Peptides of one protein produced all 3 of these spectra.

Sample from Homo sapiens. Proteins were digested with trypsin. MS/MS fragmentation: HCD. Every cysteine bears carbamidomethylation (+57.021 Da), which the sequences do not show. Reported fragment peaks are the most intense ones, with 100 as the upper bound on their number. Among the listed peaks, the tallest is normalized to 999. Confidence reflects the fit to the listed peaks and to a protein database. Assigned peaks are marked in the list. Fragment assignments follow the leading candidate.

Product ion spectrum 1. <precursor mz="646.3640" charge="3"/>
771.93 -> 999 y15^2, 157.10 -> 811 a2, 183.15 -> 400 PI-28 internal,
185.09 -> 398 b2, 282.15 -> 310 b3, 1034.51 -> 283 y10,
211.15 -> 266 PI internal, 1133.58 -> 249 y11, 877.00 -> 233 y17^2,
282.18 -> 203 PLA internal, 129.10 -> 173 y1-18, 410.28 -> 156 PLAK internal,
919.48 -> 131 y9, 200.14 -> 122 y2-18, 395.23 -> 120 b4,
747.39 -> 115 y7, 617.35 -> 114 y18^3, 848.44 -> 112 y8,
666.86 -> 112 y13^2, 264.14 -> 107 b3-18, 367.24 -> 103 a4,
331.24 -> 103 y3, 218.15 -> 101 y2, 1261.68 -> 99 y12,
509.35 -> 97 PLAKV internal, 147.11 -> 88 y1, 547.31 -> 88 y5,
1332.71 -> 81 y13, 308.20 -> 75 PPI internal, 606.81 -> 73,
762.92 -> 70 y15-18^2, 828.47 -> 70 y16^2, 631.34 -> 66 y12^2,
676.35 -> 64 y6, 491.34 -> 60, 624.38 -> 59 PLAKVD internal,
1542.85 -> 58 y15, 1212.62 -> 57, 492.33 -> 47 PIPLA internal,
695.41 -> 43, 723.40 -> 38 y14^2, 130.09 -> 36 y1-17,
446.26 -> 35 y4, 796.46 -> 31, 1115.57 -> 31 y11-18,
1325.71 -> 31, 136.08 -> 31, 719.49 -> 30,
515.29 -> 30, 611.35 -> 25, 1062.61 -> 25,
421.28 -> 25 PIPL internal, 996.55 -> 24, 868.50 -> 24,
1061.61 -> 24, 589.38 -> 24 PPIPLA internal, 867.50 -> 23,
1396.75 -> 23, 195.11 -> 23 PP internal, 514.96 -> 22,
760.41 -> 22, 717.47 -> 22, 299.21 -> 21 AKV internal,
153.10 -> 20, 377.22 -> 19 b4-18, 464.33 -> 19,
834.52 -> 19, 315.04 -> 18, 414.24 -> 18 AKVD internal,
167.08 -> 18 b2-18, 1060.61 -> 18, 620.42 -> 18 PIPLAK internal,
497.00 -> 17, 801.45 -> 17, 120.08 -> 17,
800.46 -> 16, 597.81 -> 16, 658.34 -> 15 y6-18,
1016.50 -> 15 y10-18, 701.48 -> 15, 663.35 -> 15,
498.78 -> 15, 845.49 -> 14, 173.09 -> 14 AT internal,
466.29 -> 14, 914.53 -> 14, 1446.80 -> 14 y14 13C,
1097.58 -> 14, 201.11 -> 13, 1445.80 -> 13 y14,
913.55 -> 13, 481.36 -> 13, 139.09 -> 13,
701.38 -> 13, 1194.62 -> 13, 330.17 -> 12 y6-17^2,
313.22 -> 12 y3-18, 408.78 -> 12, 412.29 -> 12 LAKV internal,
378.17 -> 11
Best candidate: SPPIPLAKVDATAETDLAK
Reliability: firm, 99%

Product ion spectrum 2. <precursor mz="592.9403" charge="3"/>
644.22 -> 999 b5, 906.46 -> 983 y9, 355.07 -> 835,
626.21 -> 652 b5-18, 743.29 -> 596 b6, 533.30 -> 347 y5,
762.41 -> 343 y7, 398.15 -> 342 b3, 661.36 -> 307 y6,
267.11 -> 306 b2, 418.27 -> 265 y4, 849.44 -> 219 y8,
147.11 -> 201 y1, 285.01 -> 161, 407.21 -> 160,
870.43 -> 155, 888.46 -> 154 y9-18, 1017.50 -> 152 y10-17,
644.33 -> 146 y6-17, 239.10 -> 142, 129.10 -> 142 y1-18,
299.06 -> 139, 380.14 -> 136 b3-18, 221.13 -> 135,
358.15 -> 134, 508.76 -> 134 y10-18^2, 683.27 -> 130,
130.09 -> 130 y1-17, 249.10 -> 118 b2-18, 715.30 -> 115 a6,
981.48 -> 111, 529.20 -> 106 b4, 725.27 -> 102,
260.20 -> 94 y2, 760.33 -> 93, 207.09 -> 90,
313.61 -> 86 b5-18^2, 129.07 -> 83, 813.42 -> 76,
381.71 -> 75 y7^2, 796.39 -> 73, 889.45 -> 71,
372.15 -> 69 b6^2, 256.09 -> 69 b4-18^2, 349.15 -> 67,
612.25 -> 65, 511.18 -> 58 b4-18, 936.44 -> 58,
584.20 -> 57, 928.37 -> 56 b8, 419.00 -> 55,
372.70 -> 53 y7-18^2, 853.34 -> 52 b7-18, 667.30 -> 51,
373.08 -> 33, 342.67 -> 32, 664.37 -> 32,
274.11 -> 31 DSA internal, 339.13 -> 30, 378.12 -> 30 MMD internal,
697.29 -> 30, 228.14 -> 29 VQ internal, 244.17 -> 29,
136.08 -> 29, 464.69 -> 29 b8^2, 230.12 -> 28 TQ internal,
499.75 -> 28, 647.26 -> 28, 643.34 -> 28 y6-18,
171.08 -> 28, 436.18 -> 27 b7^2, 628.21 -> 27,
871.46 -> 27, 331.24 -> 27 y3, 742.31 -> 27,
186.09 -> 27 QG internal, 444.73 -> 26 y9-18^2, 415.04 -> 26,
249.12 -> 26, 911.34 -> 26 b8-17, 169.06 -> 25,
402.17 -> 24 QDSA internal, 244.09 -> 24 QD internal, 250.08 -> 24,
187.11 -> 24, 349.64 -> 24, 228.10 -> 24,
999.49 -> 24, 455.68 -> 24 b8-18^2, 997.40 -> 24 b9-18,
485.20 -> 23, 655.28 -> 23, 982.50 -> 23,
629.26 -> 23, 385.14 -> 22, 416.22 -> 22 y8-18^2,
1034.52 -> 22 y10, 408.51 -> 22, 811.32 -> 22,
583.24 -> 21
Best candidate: [+42.0106]-SHMMDVQGSTQDSAIK
Reliability: firm, 99%

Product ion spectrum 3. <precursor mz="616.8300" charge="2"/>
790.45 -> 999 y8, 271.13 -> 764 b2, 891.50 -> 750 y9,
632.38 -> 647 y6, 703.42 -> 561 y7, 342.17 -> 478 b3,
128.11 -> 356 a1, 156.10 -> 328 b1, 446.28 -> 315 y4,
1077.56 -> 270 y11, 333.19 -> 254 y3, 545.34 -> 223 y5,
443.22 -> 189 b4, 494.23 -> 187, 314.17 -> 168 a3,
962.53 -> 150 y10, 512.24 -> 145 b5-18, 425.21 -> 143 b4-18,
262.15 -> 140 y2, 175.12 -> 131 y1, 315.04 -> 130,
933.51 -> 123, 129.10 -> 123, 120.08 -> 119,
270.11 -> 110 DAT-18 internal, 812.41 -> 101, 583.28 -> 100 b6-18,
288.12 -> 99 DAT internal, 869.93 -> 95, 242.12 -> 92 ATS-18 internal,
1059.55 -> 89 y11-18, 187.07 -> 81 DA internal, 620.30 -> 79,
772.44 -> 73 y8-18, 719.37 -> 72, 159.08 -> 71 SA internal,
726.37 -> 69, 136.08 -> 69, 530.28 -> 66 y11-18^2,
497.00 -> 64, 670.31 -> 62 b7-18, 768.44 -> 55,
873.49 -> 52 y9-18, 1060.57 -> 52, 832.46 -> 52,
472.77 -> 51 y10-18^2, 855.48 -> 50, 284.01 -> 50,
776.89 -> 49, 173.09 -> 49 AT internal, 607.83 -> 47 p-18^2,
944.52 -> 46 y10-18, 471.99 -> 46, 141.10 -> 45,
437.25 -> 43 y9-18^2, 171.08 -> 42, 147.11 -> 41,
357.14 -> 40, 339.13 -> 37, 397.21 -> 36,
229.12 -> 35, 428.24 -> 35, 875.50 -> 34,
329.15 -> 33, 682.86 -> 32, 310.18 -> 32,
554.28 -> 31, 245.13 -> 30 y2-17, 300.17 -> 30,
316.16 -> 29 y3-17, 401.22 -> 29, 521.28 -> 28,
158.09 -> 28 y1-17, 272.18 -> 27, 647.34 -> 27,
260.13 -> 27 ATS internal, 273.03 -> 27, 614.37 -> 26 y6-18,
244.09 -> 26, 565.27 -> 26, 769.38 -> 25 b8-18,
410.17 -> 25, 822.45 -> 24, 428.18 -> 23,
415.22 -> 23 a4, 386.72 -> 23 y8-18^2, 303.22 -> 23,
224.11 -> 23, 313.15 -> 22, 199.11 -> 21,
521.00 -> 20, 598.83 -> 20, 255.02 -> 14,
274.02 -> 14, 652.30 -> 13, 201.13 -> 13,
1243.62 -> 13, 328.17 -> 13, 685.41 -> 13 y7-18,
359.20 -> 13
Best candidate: [+42.0106]-IDATSASVLASR
Reliability: firm, 99%

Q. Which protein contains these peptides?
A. Protein disulfide-isomerase A4 (PDIA4, P13667).

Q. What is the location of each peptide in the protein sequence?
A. IDATSASVLASR (120-131), SPPIPLAKVDATAETDLAK (227-245), SHMMDVQGSTQDSAIK (371-386).

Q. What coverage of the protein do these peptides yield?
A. 47 of 645 residues; coverage 7%.